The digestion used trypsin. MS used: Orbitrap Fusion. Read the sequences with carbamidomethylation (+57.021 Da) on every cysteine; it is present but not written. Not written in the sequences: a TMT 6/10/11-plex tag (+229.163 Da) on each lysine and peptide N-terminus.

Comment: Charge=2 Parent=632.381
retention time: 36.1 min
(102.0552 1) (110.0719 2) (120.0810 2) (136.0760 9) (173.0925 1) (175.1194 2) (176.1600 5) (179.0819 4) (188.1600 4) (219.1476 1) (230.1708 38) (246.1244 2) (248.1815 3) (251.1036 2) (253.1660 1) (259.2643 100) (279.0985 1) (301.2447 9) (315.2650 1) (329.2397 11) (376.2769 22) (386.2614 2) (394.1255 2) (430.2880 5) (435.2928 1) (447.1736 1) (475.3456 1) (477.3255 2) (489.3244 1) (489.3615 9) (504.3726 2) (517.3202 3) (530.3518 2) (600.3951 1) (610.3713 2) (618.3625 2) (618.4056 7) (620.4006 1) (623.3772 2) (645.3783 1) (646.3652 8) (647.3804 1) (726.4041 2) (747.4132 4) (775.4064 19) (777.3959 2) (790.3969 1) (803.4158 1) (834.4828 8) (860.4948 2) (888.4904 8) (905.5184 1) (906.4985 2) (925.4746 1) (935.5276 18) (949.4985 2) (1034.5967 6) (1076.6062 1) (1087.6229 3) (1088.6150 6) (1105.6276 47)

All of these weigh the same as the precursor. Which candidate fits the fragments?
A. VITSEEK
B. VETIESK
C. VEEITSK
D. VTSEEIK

D. For the b and y ions, the match counts are 4 for A, 4 for B, 4 for C and 11 for D.

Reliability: very high, 99%
Peaks accounted for: 376.2769 (y1); 489.3615 (y2); 618.4056 (y3); 834.4828 (y5); 935.5276 (y6); 329.2397 (b1); 430.2880 (b2); 517.3202 (b3); 646.3652 (b4); 775.4064 (b5); 888.4904 (b6); 600.3951 (y3-H2O); 301.2447 (a1); 489.3244 (a3); 747.4132 (a5); 860.4948 (a6); 623.3772 (parent-H2O^2); 447.1736 (internal-TSEE); 102.0552 (Imm-E); 230.1708 (tag ion)